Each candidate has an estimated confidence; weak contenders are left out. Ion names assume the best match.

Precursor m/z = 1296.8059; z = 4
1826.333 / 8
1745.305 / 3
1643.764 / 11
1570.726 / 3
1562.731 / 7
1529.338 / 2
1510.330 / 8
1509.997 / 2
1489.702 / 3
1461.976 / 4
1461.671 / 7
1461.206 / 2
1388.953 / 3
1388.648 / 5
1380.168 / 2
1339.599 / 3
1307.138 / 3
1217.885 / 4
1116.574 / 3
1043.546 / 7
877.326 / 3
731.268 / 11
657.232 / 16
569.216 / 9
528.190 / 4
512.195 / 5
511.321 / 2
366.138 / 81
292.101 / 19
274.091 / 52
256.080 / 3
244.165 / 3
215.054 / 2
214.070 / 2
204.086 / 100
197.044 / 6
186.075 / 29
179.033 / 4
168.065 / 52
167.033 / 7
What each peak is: -
First choice: no confident match
Measured neutral mass: 5183.194 Da

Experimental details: Digestion: trypsin. Precursors were fragmented using HCD.